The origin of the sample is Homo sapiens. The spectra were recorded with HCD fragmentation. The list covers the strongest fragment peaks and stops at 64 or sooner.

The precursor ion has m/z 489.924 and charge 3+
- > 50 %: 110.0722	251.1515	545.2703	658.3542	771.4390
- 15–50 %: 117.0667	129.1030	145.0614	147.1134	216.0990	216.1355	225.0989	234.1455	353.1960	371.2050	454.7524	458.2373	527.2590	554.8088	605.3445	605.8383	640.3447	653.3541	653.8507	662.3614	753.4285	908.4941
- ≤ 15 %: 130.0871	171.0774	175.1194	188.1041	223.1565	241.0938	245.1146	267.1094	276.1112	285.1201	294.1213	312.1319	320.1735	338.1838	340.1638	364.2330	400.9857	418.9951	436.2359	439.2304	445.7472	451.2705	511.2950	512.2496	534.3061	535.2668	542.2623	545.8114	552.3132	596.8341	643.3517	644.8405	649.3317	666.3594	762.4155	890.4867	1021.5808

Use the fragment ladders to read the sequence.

Precursor: m/z 489.924; charge: 3+; neutral mass: 1466.750 Da.

y series read C-terminus first; origin at water plus a proton (19.018):
y1 147.1134: +128.0956 = K
y2 234.1455: +87.0321 = S
y3 371.2050: +137.0595 = H
y4 458.2373: +87.0323 = S
y5 545.2703: +87.0330 = S
y6 658.3542: +113.0839 = L/I
y7 771.4390: +113.0848 = L/I
y8 908.4941: +137.0551 = H
y9 1021.5808: +113.0867 = L/I
Last y ion to MH+: 446.18 = an unresolved gap

Putting the steps together: <446.18>LHLLSSHSK. This is not a full sequence. I and L are not distinguished.

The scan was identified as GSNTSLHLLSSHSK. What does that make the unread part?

446.18 Da is GSNTS, whose residues add up to 446.176.
Total: 1466.748 Da calculated, 1466.750 Da from the precursor.

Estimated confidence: secure
Peaks accounted for:
- 110.0722: imm H
- 117.0667: a2
- 129.1030: y1-H2O
- 130.0871: y1-NH3
- 145.0614: b2
- 147.1134: y1
- 188.1041: int(NT-CO)
- 216.0990: int(NT)
- 216.1355: y2-H2O
- 223.1565: int(LH-CO)
- 225.0989: int(SH)
- 234.1455: y2
- 241.0938: b3-H2O
- 251.1515: int(LH)
- 294.1213: int(SSH-H2O)
- 312.1319: int(SSH)
- 320.1735: int(SLH-H2O)
- 338.1838: int(SLH)
- 340.1638: b7-H2O++
- 353.1960: y3-H2O
- 364.2330: int(LHL)
- 371.2050: y3
- 439.2304: int(TSLH)
- 445.7472: y8-H2O++
- 451.2705: int(SLHL)
- 454.7524: y8++
- 458.2373: y4
- 511.2950: y9++
- 527.2590: y5-H2O
- 542.2623: b6-H2O
- 545.2703: y5
- 545.8114: y10-H2O++
- 554.8088: y10++
- 640.3447: y6-H2O
- 653.3541: y12-H2O++
- 653.8507: y12-H2O++ M+1
- 658.3542: y6
- 662.3614: y12++
- 753.4285: y7-H2O
- 771.4390: y7
- 890.4867: y8-H2O
- 908.4941: y8
- 1021.5808: y9